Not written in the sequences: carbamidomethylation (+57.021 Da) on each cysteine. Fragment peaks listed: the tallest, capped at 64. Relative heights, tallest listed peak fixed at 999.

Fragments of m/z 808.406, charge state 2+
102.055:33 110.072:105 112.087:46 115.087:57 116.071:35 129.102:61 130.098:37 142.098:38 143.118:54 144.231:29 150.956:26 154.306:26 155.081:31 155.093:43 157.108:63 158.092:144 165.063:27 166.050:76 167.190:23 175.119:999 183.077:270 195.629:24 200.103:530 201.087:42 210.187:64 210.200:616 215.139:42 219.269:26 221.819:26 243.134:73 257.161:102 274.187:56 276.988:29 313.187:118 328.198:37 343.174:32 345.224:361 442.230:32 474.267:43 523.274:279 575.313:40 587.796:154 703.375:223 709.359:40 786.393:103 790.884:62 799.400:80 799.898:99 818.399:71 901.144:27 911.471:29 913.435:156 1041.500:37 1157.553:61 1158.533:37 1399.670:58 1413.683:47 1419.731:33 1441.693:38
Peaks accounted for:
* 102.055 = immonium E
* 112.087 = immonium R-NH3
* 157.108 = y1-H2O
* 158.092 = y1-NH3
* 175.119 = y1
* 183.077 = b2-NH3
* 200.103 = b2
* 201.087 = int EA
* 215.139 = int LE-CO
* 243.134 = int LE
* 257.161 = y2-NH3
* 274.187 = y2
* 313.187 = b3
* 328.198 = y3-NH3
* 343.174 = int ARD
* 345.224 = y3
* 442.230 = b4
* 474.267 = y4
* 523.274 = y9^2+
* 575.313 = y5
* 587.796 = y10^2+
* 703.375 = y6
* 799.400 = precursor-H2O^2+
* 799.898 = precursor-NH3^2+
* 818.399 = y7
* 913.435 = b8
* 1041.500 = b9
* 1157.553 = y10-NH3
* 1399.670 = y12-NH3
* 1441.693 = b13
Candidates: {"AQLEEARDQTEAVR": "99%"}
Explained intensity: 70%
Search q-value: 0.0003

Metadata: Organism of origin: Macrostomum lignano. Sample conditions: strain: DV1. Peptides were generated by digestion with trypsin. The mass spectrometer used was Q Exactive, with HCD as the fragmentation method.